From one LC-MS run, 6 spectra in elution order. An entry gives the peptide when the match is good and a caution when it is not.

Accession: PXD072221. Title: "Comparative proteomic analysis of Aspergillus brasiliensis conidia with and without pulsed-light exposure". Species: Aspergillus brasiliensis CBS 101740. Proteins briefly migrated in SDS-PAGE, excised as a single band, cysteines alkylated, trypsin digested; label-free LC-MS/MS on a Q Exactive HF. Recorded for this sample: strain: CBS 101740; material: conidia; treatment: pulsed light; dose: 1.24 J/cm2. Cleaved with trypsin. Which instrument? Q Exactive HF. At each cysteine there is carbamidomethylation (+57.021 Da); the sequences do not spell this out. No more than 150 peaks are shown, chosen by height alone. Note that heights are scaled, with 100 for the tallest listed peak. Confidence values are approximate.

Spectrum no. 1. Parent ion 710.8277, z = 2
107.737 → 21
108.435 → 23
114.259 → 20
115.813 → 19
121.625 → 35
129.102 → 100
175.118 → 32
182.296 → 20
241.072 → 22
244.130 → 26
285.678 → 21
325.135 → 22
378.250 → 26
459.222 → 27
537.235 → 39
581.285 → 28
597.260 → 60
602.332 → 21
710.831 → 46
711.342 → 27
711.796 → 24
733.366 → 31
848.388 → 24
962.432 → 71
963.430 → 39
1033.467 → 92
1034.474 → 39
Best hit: no confident match

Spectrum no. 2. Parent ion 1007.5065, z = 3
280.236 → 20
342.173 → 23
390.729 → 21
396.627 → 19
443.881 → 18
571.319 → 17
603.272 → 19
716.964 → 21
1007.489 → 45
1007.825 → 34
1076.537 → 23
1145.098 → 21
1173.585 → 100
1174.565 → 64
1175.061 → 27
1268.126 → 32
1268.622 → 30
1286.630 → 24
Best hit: AQAAAAAADDTAKDLYGKIPDSEDVIAATR at M+2
Estimated probability: 0.60
Could also be: none close
Assignments: 1173.59 is y11, 1268.13 is y24²⁺, 1268.62 is y24²⁺+i, 342.17 is b4, 1076.54 is y10

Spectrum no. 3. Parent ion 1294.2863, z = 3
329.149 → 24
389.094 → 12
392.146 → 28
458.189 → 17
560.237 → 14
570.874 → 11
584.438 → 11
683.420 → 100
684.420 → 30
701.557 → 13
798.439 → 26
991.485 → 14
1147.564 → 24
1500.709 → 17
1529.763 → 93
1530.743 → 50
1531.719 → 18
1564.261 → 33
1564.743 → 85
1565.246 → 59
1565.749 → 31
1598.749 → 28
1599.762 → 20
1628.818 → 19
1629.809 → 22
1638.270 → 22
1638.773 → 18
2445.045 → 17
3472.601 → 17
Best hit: NVDEFFPQTEQVAFCTSHIVPGIDFSDDPLLQGR at M+2
Estimated probability: 0.55
Could also be: none close
Assignments: 683.42 is y6, 1529.76 is y14, 1564.26 is y28²⁺, 684.42 is y6+i, 392.15 is int DEF, 798.44 is y7, 1147.56 is y10, 329.15 is b3, 1629.81 is y15+i, 1628.82 is y15, 458.19 is b4

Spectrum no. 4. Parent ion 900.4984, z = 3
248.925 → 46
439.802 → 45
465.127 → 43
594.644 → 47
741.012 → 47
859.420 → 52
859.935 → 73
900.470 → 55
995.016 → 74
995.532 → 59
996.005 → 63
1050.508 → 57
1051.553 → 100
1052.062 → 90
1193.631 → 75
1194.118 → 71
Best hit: TPLNGILGTIPFILDTQLDTDQRR at M+2
Estimated probability: 0.55
Could also be: none close
Assignments: 1051.55 is y18²⁺, 1052.06 is y18²⁺+i, 1193.63 is y21²⁺, 995.02 is y17²⁺

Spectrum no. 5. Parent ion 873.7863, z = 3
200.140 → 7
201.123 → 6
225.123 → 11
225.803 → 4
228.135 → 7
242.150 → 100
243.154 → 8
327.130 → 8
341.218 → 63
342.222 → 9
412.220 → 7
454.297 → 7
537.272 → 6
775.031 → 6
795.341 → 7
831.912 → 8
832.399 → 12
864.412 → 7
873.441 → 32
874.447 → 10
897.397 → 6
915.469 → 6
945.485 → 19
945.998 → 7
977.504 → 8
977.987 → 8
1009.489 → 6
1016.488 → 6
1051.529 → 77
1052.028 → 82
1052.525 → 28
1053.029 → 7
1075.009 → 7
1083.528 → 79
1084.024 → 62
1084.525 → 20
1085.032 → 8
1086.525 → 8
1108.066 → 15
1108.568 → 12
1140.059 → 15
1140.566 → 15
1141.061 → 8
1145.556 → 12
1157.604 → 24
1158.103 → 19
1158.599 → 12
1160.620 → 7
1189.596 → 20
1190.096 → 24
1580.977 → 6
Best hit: LQVLPDNIPVLSVEALTTM[Oxidation]GWER with a sodium ion in place of a proton (+21.982 Da); the site is not settled
Estimated probability: 0.35
Could also be: none close
Assignments: 242.15 is b2, 1052.03 is y19-CH4SO²⁺+i, 1083.53 is y19²⁺, 1051.53 is y19-CH4SO²⁺, 341.22 is b3, 1084.02 is y19²⁺+i, 1052.53 is y19-CH4SO²⁺+2i, 1190.10 is y21²⁺+i, 1157.60 is y21-CH4SO²⁺, 1084.53 is y19²⁺+2i, 1189.60 is y21²⁺, 945.49 is y17-CH4SO²⁺, 1158.10 is y21-CH4SO²⁺+i, 1140.06 is y20²⁺, 1140.57 is y20²⁺+i, 1108.07 is y20-CH4SO²⁺, 1158.60 is y21-CH4SO²⁺+2i, 1108.57 is y20-CH4SO²⁺+i, 225.12 is b2-NH3, 342.22 is b3+i, 1141.06 is y20²⁺+2i, 1085.03 is y19²⁺+3i, 327.13 is int PDN, 243.15 is b2+i, 977.50 is y17²⁺, 1053.03 is y19-CH4SO²⁺+3i, 1075.01 is y19-NH3²⁺, 795.34 is y6, 228.14 is int QV, 454.30 is b4, 200.14 is int QV-CO, 1009.49 is y8, 201.12 is int LS

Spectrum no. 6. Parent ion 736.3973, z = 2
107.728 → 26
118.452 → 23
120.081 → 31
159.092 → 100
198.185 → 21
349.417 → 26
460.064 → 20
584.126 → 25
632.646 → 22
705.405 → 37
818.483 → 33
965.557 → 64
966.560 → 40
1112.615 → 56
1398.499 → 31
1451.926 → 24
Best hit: ATWFFLNFVLGR at M+1
Estimated probability: 0.90
Could also be: none close
Modifications: none; Monoisotopic mass: 1469.7820 Da; Species: Aspergillus brasiliensis; Residues whose order the peaks leave open: A1-W3, N7-R12
Assignments: 159.09 is imm. W, 965.56 is y8, 1112.62 is y9, 966.56 is y8+i, 705.41 is y6, 818.48 is y7, 120.08 is imm. F